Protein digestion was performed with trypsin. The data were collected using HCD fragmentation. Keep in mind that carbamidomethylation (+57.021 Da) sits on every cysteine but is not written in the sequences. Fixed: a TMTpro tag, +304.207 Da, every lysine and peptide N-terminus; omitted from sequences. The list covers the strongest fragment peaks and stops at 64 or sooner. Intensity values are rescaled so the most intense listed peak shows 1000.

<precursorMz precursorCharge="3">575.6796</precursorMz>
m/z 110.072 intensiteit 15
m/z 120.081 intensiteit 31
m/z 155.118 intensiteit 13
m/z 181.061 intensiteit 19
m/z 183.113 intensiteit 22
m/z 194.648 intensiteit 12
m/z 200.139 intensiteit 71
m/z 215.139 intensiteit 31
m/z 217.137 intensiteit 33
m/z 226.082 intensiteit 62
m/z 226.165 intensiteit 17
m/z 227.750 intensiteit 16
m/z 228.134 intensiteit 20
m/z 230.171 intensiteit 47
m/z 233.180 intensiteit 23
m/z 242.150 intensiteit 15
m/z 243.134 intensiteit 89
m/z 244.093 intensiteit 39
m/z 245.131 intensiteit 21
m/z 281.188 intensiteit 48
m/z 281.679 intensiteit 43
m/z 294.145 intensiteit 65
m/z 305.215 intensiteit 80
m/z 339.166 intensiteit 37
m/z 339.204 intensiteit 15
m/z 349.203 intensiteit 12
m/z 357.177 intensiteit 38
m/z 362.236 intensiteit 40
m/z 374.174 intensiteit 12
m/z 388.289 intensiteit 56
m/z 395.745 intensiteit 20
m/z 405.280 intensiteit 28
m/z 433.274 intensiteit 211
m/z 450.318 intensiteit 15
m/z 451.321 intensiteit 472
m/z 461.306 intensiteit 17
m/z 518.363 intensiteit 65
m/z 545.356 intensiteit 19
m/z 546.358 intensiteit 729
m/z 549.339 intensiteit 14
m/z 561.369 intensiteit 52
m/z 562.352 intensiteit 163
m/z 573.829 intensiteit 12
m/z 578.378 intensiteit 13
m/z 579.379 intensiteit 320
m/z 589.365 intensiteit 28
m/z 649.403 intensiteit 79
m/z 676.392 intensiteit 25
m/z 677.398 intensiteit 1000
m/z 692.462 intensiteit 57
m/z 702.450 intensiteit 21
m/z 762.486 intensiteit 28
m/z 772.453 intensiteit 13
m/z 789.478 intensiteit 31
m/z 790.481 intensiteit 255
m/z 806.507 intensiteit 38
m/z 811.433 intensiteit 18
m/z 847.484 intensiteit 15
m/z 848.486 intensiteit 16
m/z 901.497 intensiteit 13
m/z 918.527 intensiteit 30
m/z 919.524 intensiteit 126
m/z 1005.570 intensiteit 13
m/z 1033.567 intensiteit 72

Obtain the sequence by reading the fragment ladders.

Taking the precursor at m/z 575.6796 with its charge of 3+, we get a neutral mass of 1724.017 Da.

The y series is read from the C-terminus and starts from water plus a proton (19.018):
y1 451.321: +432.303 = K(+304.21)
y2 579.379: +128.058 = Q
y3 692.462: +113.083 = L/I
y4 806.507: +114.045 = N
From the last y ion to the whole peptide (MH+): 918.52 = an unassigned stretch

b series, read from the N-terminus, beginning at a proton (1.007):
b1 362.236: +361.229 = G with the terminal +304.21
b2 433.274: +71.038 = A
b3 546.358: +113.084 = L/I
b4 677.398: +131.040 = M
b5 790.481: +113.083 = L/I
b6 919.524: +129.043 = E
b7 1033.567: +114.043 = N
Last b -> MH+ - H2O (whole peptide): 673.45 = an unassigned stretch

GALMLENLQK, calculated mass 1724.015 Da, is the peptide that was matched. Telling L from I takes more than these masses.

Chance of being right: 0.99
Fragment assignments: NL-CO internal 200.139 | LE-CO internal 215.139 | LM-CO internal 217.137 | EN-H2O internal 226.082 | y1^2+ 226.165 | NL internal 228.134 | LQ internal 242.150 | LE internal 243.134 | EN internal 244.093 | LM internal 245.131 | y2-NH3^2+ 281.679 | intact tag 305.215 | LEN-H2O internal 339.166 | LEN internal 357.177 | b1 362.236 | MLE internal 374.174 | a2 405.280 | b2 433.274 | y1 451.321 | a3 518.363 | b3 546.358 | y2-H2O 561.369 | y2-NH3 562.352 | y2 579.379 | a4 649.403 | b4 677.398 | y3 692.462 | a5 762.486 | y4-NH3 789.478 | b5 790.481 | y4 806.507 | y5-NH3 918.527 | b6 919.524 | a7 1005.570 | b7 1033.567